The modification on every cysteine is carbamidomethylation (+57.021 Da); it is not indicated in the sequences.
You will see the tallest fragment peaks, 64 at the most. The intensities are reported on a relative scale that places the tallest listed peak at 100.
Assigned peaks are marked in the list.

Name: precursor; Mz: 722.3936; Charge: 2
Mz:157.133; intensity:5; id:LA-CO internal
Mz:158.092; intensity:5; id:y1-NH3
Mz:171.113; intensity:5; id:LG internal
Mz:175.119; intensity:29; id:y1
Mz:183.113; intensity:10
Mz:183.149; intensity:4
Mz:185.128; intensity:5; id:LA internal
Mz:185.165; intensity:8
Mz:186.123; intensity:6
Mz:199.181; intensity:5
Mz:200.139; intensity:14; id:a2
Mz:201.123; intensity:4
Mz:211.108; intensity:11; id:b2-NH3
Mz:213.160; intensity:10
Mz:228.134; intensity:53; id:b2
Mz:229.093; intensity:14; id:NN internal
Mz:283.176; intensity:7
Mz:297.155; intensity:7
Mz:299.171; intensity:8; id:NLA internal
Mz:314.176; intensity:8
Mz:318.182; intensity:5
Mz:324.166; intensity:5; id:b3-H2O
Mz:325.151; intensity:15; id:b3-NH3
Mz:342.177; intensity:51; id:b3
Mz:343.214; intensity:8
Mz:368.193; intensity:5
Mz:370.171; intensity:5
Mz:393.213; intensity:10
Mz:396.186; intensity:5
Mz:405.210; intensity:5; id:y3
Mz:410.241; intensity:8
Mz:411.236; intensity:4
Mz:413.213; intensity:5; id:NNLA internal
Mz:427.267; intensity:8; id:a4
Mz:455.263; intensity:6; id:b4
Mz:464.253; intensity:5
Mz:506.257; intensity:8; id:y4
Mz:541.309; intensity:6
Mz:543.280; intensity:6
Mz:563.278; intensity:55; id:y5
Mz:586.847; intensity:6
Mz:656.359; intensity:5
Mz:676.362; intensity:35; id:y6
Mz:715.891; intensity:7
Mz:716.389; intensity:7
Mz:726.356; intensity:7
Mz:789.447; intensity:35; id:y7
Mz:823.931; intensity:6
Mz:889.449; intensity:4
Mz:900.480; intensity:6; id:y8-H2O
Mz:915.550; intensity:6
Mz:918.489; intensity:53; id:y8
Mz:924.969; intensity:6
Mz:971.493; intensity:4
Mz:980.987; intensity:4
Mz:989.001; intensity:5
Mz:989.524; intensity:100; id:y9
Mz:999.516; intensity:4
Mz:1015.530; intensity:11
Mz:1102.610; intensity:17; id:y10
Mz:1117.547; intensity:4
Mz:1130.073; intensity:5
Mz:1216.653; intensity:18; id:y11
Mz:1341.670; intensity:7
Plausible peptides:
1) LNNLAELLGTTER (99%)
Modifications: none | Chemical formula: C61H106N18O22 | Monoisotopic mass: 1442.7729 Da | Error: -0.2 ppm | Explained intensity: 71% | Backbone bonds with an ion: 10 of 12 | Protein match: TPR domain protein (SPO1186, Q5LU72) | Protein positions: 236-248 | Measured neutral mass: 1442.773 Da

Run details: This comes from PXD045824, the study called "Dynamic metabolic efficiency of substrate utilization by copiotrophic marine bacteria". The study covers Alteromonas macleodii and Ruegeria pomeroyi DSS-3. The sample: strain: DSS-3; material: cells; medium: glucose + acetate. Proteolysis: trypsin. The instrument was Orbitrap Fusion.